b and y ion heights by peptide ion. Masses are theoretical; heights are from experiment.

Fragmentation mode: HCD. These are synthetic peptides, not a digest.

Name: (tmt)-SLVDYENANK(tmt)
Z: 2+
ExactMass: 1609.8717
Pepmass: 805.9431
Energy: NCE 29
mz: [317.202, 376.276, 430.286, 490.319, 529.355, 561.356, 644.382, 675.399, 804.441, 807.445, 936.488, 967.505, 1050.531, 1082.532, 1121.568, 1181.600, 1235.611, 1294.684]
intensity: [22.0, 13.0, 26.0, 15.0, 29.0, 9.0, 100.0, 24.0, 14.0, 13.0, 23.0, 85.0, 10.0, 36.0, 11.0, 22.0, 9.0, 12.0]
ann: ["b1", "y1", "b2", "y2", "b3", "y3", "b4", "y4", "y5", "b5", "b6", "y6", "b7", "y7", "b8", "y8", "b9", "y9"]

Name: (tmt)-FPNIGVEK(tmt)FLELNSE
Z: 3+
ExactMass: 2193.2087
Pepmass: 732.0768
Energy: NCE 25
mz: [148.060, 235.092, 349.135, 377.239, 462.219, 588.334, 591.262, 672.408, 701.418, 704.346, 745.942, 758.440, 802.484, 851.415, 857.508, 867.006, 923.548, 980.569, 1024.085]
intensity: [6.0, 22.0, 15.0, 4.0, 12.0, 6.0, 8.0, 45.0, 4.0, 3.0, 35.0, 10.0, 70.0, 2.0, 3.0, 100.0, 59.0, 27.0, 4.0]
ann: ["y1", "y2", "y3", "b1", "y4", "b3", "y5", "b8^2", "b4", "y6", "b9^2", "b5", "b10^2", "y7", "b6", "b11^2", "b12^2", "b13^2", "b14^2"]

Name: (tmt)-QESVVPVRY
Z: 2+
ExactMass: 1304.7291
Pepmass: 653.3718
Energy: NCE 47
mz: [182.081, 338.182, 358.229, 487.271, 534.303, 574.303, 633.372, 673.372, 732.440, 772.440, 819.472, 948.515, 968.561]
intensity: [5.0, 6.0, 24.0, 39.0, 16.0, 100.0, 4.0, 73.0, 3.0, 27.0, 10.0, 5.0, 4.0]
ann: ["y1", "y2", "b1", "b2", "y4", "b3", "y5", "b4", "y6", "b5", "y7", "y8", "b7"]

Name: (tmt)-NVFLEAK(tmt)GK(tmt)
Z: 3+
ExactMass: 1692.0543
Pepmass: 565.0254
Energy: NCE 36
mz: [344.213, 376.276, 395.781, 431.300, 433.297, 443.282, 495.821, 552.363, 590.350, 625.897, 630.889, 659.400, 675.431, 703.434, 790.555, 832.477, 861.592, 903.514, 990.635, 1250.787]
intensity: [92.0, 28.0, 20.0, 100.0, 61.0, 69.0, 36.0, 47.0, 53.0, 93.0, 28.0, 8.0, 63.0, 40.0, 12.0, 56.0, 16.0, 16.0, 18.0, 9.0]
ann: ["b1", "y1", "y3^2", "y4^2", "y2", "b2", "y5^2", "y6^2", "b3", "y7^2", "b7^2", "b8^2", "y8^2", "b4", "y3", "b5", "y4", "b6", "y5", "y7"]

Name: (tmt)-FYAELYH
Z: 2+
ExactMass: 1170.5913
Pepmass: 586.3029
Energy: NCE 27
mz: [156.077, 319.140, 377.239, 432.224, 540.302, 611.339, 740.382, 853.466, 1016.529]
intensity: [100.0, 27.0, 3.0, 5.0, 3.0, 5.0, 30.0, 53.0, 50.0]
ann: ["y1", "y2", "b1", "y3", "b2", "b3", "b4", "b5", "b6"]

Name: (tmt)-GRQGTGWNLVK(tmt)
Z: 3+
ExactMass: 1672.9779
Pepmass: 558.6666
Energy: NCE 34
mz: [222.150, 286.179, 287.192, 314.690, 365.214, 376.276, 393.725, 443.293, 475.344, 486.764, 543.786, 552.324, 588.428, 600.328, 649.862, 702.471, 786.442, 888.550, 945.572, 972.521, 1086.564, 1103.641]
intensity: [8.0, 5.0, 1.0, 3.0, 4.0, 89.0, 12.0, 4.0, 91.0, 19.0, 100.0, 4.0, 39.0, 41.0, 23.0, 27.0, 5.0, 2.0, 3.0, 3.0, 5.0, 2.0]
ann: ["b2^2", "b3^2", "b1", "b4^2", "b5^2", "y1", "b6^2", "b2", "y2", "b7^2", "b8^2", "y8^2", "y3", "b9^2", "b10^2", "y4", "b6", "y5", "y6", "b7", "b8", "y8"]

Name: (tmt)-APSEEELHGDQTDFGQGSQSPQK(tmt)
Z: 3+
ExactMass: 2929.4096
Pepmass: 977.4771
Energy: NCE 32
mz: [301.207, 376.276, 485.292, 504.334, 544.799, 561.785, 590.296, 601.387, 614.335, 646.843, 647.809, 688.419, 711.839, 743.377, 762.362, 816.478, 819.876, 872.420, 893.410, 903.510, 904.934, 921.921, 960.531, 973.464, 985.504, 985.950, 1014.461, 1030.006, 1057.977, 1088.590, 1122.006, 1122.563, 1145.611, 1159.048, 1165.522, 1179.584, 1278.078, 1292.680, 1294.611, 1315.612, 1407.707, 1422.670, 1508.754, 1636.813, 1638.745, 1751.840, 1808.861]
intensity: [38.0, 31.0, 4.0, 6.0, 1.0, 27.0, 14.0, 100.0, 9.0, 2.0, 47.0, 51.0, 33.0, 14.0, 13.0, 16.0, 93.0, 55.0, 30.0, 18.0, 3.0, 21.0, 52.0, 19.0, 68.0, 29.0, 13.0, 6.0, 7.0, 11.0, 13.0, 29.0, 38.0, 2.0, 11.0, 3.0, 3.0, 25.0, 10.0, 13.0, 14.0, 3.0, 8.0, 5.0, 3.0, 2.0, 8.0]
ann: ["b1", "y1", "b3", "y2", "y8^2", "b8^2", "b9^2", "y3", "b4", "y10^2", "b10^2", "y4", "b11^2", "b5", "b12^2", "y5", "b13^2", "b6", "b14^2", "y6", "y15^2", "b15^2", "y7", "y16^2", "b7", "b16^2", "b17^2", "y17^2", "b18^2", "y8", "b19^2", "b8", "y9", "y19^2", "b20^2", "b9", "b22^2", "y10", "b10", "y22^2", "y11", "b11", "y12", "y13", "b13", "y14", "y15"]

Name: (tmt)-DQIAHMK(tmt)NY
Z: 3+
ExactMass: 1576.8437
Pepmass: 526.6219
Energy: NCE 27
mz: [182.081, 296.124, 345.197, 397.722, 461.244, 463.242, 473.256, 496.763, 586.340, 617.334, 641.871, 653.382, 657.377, 698.892, 784.422, 794.436, 921.481, 992.518]
intensity: [4.0, 2.0, 8.0, 69.0, 40.0, 21.0, 26.0, 6.0, 36.0, 7.0, 11.0, 59.0, 100.0, 2.0, 76.0, 9.0, 24.0, 6.0]
ann: ["y1", "y2", "b1", "b5^2", "y5^2", "b6^2", "b2", "y6^2", "b3", "y8^2", "b7^2", "y3", "b4", "b8^2", "y4", "b5", "y5", "y6"]

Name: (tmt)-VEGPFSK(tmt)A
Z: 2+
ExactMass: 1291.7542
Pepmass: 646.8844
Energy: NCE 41
mz: [329.239, 447.313, 458.281, 515.303, 534.345, 681.413, 759.424, 778.466, 835.488, 846.456, 964.530]
intensity: [93.0, 29.0, 99.0, 43.0, 50.0, 11.0, 30.0, 38.0, 100.0, 19.0, 60.0]
ann: ["b1", "y2", "b2", "b3", "y3", "y4", "b5", "y5", "y6", "b6", "y7"]

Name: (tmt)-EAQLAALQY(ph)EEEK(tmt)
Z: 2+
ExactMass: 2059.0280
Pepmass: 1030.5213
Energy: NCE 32
mz: [359.213, 376.276, 430.250, 505.318, 558.308, 634.361, 671.393, 742.430, 763.404, 813.467, 926.551, 1006.433, 1054.609, 1134.492, 1247.576, 1297.639, 1318.613, 1389.650, 1426.682, 1502.734, 1555.724, 1684.767, 1701.830]
intensity: [66.0, 84.0, 52.0, 41.0, 100.0, 28.0, 78.0, 83.0, 18.0, 64.0, 33.0, 24.0, 16.0, 7.0, 25.0, 5.0, 28.0, 21.0, 5.0, 10.0, 4.0, 6.0, 8.0]
ann: ["b1", "y1", "b2", "y2", "b3", "y3", "b4", "b5", "y4", "b6", "b7", "y5", "b8", "y6", "y7", "b9", "y8", "y9", "b10", "y10", "b11", "b12", "y12"]

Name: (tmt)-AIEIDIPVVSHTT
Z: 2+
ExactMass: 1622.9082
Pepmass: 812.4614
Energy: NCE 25
mz: [358.172, 414.291, 445.204, 543.334, 544.273, 656.418, 702.408, 740.394, 752.932, 771.445]
intensity: [31.0, 10.0, 35.0, 16.0, 16.0, 12.0, 29.0, 23.0, 72.0, 100.0]
ann: ["y3", "b2", "y4", "b3", "y5", "b4", "b11^2", "y7", "b12^2", "b5"]